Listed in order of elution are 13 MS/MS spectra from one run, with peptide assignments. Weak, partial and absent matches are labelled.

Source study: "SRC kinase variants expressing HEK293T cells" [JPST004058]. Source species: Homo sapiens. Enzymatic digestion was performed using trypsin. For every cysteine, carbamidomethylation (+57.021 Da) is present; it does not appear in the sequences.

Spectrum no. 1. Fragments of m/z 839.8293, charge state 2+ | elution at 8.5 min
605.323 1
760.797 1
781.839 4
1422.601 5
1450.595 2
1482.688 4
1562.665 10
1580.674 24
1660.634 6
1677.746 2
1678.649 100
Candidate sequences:
* ASS(+79.97)HS(+79.97)SQTQGGGSVTK - 15%
* ASS(+79.97)HSS(+79.97)QTQGGGSVTK - 10%
* ASSHS(+79.97)S(+79.97)QTQGGGSVTK - 10%
* ASS(+79.97)HSSQT(+79.97)QGGGSVTK - 5%
Localization is not certain.
Assignments under the best match:
605.323: y7
760.797: y14^2+
1422.601: y14-98
1678.649: p

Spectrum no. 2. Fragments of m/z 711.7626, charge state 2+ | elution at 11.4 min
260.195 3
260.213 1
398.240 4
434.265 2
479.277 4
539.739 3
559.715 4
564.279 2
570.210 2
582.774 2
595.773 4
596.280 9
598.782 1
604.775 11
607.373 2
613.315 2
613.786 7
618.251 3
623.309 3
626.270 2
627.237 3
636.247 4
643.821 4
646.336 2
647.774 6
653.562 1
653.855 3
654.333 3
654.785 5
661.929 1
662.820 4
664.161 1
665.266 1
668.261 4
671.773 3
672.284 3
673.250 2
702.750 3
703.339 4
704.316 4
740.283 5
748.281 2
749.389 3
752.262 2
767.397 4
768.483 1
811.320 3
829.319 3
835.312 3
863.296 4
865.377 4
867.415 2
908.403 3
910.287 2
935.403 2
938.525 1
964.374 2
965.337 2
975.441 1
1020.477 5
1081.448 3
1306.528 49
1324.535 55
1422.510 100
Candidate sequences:
* SCGHQTSAS(+79.97)S(+79.97)LK - 60%
* SCGHQTS(+79.97)AS(+79.97)SLK - 10%
* SCGHQTS(+79.97)ASS(+79.97)LK - 10%
Localization is not certain.
Assignments under the best match:
260.195: y2
752.262: y6
559.715: y9^2+
570.210: b5
829.319: b8
835.312: y7-18
740.283: b7-18
811.320: b8-18
702.750: p-18^2+
1422.510: p

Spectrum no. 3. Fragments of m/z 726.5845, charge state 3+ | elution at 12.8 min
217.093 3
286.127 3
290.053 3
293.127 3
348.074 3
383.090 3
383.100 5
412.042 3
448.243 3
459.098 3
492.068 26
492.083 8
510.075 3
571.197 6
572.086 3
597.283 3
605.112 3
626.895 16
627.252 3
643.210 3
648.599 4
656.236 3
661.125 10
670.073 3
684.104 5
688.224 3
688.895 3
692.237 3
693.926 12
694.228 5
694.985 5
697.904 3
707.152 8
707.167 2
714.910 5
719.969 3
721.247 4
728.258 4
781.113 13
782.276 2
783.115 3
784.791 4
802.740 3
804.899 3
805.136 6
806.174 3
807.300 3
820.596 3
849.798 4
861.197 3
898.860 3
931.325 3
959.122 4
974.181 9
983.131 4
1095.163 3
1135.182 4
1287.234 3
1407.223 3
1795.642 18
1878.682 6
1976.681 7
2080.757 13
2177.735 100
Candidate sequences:
* SNT(+79.97)PMGDKDDDDDDDADEK - 45%
* S(+79.97)NTPMGDKDDDDDDDADEK - 45%
Localization is not certain.
Assignments under the best match:
807.300: y7
849.798: y15^2+
1795.642: y16
383.100: b3
571.197: b10^2+
1878.682: y17-98
693.926: p-98^3+
2177.735: p

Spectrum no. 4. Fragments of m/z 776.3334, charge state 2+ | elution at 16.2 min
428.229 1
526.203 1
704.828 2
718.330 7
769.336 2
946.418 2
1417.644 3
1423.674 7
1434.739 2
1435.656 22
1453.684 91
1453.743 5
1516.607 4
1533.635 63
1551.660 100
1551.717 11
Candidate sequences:
* QYAENYTRPSS(+79.97)R - 30%
* QYAENYTRPS(+79.97)SR - 25%
Localization is not certain.
Assignments under the best match:
526.203: y4
946.418: y7
428.229: y4-98
1551.660: p

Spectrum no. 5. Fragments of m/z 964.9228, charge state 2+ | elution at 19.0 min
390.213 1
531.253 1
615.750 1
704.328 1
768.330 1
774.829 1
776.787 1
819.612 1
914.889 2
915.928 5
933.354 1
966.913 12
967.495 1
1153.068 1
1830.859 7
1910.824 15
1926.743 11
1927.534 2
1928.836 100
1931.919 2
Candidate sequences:
* ERESSANNSVSPSES(+79.97)LR - 25%
* ERESSANNSVSPS(+79.97)ESLR - 20%
* ERESSANNSVS(+79.97)PSESLR - 10%
Localization is not certain.
Assignments under the best match:
768.330: y6
915.928: p-98^2+
1928.836: p

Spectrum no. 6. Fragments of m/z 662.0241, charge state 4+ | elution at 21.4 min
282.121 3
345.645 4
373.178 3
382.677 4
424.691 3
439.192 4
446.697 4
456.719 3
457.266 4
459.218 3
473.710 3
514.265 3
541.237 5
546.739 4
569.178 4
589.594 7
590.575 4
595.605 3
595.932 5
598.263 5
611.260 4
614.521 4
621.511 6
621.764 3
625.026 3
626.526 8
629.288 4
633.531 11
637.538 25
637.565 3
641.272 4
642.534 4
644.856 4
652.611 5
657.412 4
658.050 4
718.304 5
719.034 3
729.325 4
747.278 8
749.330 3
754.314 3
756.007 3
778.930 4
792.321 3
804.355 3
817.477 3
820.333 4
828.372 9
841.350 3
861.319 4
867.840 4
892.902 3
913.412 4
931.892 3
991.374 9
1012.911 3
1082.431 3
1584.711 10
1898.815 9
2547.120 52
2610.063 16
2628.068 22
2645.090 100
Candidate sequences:
* GSHIS(+79.97)QGNEAEEREEPWDHTEK - 85%
Assignments:
514.265: y4
629.288: y5
456.719: y7^2+
1584.711: y12
828.372: y13^2+
892.902: y14^2+
595.605: y14^3+
1898.815: y15
652.611: y16^3+
282.121: b3
747.278: b7
861.319: b8
446.697: b9-98^2+
546.739: b11-98^2+
611.260: b12-98^2+
637.538: p-98^4+
2645.090: p

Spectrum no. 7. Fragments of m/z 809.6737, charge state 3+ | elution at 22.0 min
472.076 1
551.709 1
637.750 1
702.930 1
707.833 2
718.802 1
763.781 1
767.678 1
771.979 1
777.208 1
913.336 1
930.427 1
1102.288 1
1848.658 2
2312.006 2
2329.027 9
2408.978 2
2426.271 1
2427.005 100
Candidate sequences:
* IREEELCHHS(+79.97)SSST(+79.97)PLAADK - 10%
* IREEELCHHSSSS(+79.97)T(+79.97)PLAADK - 10%
* IREEELCHHSS(+79.97)SST(+79.97)PLAADK - 10%
* IREEELCHHSSS(+79.97)ST(+79.97)PLAADK - 10%
Localization is not certain.
Assignments under the best match:
771.979: y19^3+
930.427: b7
2427.005: p

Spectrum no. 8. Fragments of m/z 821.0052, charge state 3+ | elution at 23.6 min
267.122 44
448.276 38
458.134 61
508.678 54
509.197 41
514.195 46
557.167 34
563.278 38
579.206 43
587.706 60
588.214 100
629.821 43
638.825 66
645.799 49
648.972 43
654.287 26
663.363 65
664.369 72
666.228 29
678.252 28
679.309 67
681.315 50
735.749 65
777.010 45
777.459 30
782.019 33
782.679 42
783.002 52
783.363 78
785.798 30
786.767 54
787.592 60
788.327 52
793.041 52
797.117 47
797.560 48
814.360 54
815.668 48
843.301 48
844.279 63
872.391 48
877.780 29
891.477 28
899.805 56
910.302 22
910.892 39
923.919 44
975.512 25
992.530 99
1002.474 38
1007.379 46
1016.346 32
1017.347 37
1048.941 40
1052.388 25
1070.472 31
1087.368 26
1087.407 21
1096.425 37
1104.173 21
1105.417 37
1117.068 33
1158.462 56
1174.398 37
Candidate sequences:
* DSHSSEEDEASS(+79.97)QTDLSQTISK - 55%
* DSHSSEEDEAS(+79.97)SQTDLSQTISK - 25%
* DSHSSEEDEASSQT(+79.97)DLSQTISK - 10%
Localization is not certain.
Assignments under the best match:
448.276: y4
663.363: y6
891.477: y8
992.530: y9
514.195: b5
1016.346: b9
508.678: b9^2+
1087.368: b10
1174.398: b11
587.706: b11^2+
899.805: b16^2+
1007.379: b18^2+
975.512: y9-17
638.825: y12-98^2+
679.309: y12-17^2+
1105.417: b20-18^2+
788.327: p-98^3+
1017.347: b9 M+1

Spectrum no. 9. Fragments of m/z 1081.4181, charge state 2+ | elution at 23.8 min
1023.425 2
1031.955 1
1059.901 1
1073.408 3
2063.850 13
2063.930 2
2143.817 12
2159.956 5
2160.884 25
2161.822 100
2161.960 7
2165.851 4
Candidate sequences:
* ERDHS(+79.97)PTPSVFNS(+79.97)DEER - 15%
* ERDHS(+79.97)PT(+79.97)PSVFNSDEER - 15%
* ERDHS(+79.97)PTPS(+79.97)VFNSDEER - 15%
* ERDHSPT(+79.97)PSVFNS(+79.97)DEER - 5%
Localization is not certain.
Assignments under the best match:
2161.822: p

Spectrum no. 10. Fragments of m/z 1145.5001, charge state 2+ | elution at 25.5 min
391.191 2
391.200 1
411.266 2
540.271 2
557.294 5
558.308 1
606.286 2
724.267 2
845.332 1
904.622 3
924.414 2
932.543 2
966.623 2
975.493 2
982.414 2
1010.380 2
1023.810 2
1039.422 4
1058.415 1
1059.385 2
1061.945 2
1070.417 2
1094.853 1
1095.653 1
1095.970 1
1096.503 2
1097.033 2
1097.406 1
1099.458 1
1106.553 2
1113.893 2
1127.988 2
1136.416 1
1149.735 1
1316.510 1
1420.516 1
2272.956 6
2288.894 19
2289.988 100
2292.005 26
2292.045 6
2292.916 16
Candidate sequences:
* VLSQEPSSFQES(+79.97)PSTNTESR - 70%
* VLSQEPSSFQESPS(+79.97)TNTESR - 15%
* VLSQEPSSFQESPST(+79.97)NTESR - 5%
Localization is not certain.
Assignments under the best match:
391.191: y3
606.286: y5
1058.415: y9
1039.422: y18^2+
1095.970: y19^2+
557.294: b5
975.493: b9
540.271: b5-17
1096.503: p-98^2+
2289.988: p

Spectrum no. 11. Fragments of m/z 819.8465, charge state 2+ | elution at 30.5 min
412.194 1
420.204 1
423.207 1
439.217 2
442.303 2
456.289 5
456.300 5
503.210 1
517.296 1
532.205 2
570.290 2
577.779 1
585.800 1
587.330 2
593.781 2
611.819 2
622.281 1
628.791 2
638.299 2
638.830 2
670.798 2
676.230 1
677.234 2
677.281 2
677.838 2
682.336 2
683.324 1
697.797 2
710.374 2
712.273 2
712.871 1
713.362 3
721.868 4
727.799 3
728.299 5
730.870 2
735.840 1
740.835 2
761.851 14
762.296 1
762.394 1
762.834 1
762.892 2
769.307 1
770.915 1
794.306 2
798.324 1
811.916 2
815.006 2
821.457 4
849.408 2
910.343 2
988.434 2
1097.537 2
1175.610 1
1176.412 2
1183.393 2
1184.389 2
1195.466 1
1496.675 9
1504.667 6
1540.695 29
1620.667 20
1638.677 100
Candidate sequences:
* S(+79.97)PTSPTS(+79.97)PHMPALR - 60%
* SPTS(+79.97)PTS(+79.97)PHMPALR - 20%
* SPT(+79.97)SPTS(+79.97)PHMPALR - 5%
Localization is not certain.
Assignments under the best match:
456.289: y4
587.330: y5
821.457: y7
988.434: y8
593.781: y10^2+
1183.393: b10
676.230: b12^2+
1175.610: y11-98
628.791: y11-17^2+
638.830: y12-98^2+
1638.677: p
1184.389: b10 M+1

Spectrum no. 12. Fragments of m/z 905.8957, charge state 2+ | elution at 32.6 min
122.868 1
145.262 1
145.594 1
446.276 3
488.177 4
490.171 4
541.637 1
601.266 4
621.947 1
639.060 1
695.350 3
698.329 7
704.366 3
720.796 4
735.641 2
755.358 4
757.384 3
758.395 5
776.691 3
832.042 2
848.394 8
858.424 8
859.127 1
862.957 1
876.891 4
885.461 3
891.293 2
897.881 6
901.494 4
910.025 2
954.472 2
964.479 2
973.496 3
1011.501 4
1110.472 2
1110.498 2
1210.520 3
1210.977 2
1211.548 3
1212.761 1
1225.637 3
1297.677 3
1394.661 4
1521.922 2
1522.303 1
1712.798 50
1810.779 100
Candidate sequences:
* (+42.01)-MENALTGS(+79.97)QSSHASLR - 85%
Assignments:
446.276: y4
757.384: y7
885.461: y8
1210.520: y11
1394.661: y13
488.177: b4
601.266: b5
954.472: y9-98
1011.501: y10-98
1225.637: y12-98
1810.779: p

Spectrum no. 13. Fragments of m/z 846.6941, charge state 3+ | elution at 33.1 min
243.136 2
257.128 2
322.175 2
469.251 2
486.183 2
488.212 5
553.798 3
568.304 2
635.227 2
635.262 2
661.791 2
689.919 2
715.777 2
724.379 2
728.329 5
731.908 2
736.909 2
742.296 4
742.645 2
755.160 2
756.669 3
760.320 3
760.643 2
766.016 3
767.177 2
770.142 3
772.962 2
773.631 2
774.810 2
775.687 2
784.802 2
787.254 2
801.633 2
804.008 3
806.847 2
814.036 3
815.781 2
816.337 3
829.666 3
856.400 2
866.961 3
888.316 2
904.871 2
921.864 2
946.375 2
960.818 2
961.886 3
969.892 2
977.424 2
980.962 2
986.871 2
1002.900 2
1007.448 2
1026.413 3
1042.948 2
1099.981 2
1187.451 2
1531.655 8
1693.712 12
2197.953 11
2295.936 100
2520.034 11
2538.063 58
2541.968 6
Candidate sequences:
* EIPFNEDPNPNTHSS(+79.97)GPST(+79.97)PLK - 25%
* EIPFNEDPNPNTHSS(+79.97)GPS(+79.97)TPLK - 15%
* EIPFNEDPNPNTHSSGPS(+79.97)T(+79.97)PLK - 15%
Localization is not certain.
Assignments under the best match:
946.375: y8
1693.712: y15
904.871: y16^2+
1026.413: y18^2+
2295.936: y20
243.136: b2
977.424: y18-98^2+
2197.953: y20-98
322.175: b3-18
469.251: b4-18
814.036: p-98^3+
2538.063: p